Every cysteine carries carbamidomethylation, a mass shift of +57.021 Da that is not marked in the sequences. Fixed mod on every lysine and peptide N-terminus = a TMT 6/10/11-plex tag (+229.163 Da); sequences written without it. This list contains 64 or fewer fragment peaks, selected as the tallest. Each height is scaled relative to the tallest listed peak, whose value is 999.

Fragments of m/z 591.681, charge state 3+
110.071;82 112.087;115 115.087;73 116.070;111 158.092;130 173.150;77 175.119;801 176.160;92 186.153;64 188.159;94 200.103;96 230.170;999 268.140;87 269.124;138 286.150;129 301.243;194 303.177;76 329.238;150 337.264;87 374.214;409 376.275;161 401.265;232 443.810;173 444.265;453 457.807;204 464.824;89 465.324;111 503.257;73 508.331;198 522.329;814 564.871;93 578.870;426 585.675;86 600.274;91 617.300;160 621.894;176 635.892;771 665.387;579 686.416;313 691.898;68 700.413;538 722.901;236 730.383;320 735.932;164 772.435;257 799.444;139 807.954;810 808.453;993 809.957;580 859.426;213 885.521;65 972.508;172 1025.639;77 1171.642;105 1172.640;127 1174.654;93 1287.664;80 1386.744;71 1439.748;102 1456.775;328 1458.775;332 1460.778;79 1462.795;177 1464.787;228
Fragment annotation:
175.119  y1 +R
303.177  y2 +Q
374.214  y3 +A
503.257  y4 +E
617.300  y5 +N
730.383  y6 +L
859.426  y7 +E
972.508  y8 +L
665.387  y9^2 +K
722.901  y10^2 +D
329.238  b1 +V
444.265  b2 +D
401.265  b3^2 +K
457.807  b4^2 +L
522.329  b5^2 +E
578.870  b6^2 +L
635.892  b7^2 +N
700.413  b8^2 +E
735.932  b9^2 +A
158.092  y1-NH3
286.150  y2-NH3
600.274  y5-NH3
1025.639  b5-H2O
691.898  b8-NH3^2
301.243  a1
585.675  p-H2O^3
200.103  AQ internal
112.087  R-NH3 immonium
230.170  cleaved tag
Sequence: VDKLELNEAQR
Reliability: confident, 99%
Mods: only the fixed ones | Monoisotopic mass: 1772.0198 Da | Bonds covered: 10 of 10 | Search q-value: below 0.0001 | Organism: Drosophila melanogaster | Residues the ladder does not order: none

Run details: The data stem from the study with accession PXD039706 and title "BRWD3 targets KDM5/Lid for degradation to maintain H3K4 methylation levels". The analysed material came from Drosophila melanogaster. The sample: material: embryos; time: 18-24 h after egg laying; extract: anti-HA immunoprecipitation; mixed conditions: BRWD3-HA IP and Oregon-R control IP, 3 replicates each. The digestion used trypsin. These are HCD spectra acquired on Orbitrap Fusion.